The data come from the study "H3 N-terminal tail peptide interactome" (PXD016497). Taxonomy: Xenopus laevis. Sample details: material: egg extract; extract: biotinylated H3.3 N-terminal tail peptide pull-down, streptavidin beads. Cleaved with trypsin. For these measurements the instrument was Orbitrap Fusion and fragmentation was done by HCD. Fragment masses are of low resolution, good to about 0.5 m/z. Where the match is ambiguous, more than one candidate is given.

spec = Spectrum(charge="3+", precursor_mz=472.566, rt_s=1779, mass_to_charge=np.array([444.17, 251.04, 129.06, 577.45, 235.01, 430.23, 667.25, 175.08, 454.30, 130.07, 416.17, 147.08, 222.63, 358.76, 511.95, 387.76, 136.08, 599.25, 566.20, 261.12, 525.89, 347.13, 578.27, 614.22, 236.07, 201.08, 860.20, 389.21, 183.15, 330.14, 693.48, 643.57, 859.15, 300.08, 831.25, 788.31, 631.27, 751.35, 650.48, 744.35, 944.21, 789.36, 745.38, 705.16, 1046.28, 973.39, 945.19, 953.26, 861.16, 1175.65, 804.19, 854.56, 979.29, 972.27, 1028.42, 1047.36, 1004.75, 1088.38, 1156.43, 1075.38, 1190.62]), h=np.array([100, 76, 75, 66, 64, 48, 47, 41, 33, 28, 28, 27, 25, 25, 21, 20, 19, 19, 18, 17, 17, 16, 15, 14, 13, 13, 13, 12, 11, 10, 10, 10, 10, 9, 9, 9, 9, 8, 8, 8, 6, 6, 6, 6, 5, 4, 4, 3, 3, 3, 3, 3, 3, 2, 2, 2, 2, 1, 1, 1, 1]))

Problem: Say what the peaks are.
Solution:
y1: 175.08
y4^2: 222.63
a2: 235.01
y7^3: 251.04
y3-17: 330.14
y3: 347.13
b7^2: 430.23
y4: 444.17
y8^2: 454.30
y9^2: 511.95
y10^2: 577.45
y6: 614.22
y7: 751.35
b7: 859.15
b8: 972.27

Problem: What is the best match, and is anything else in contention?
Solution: DFMDRHGIPTAR (prob. 99%)

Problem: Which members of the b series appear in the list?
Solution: b7 and b8.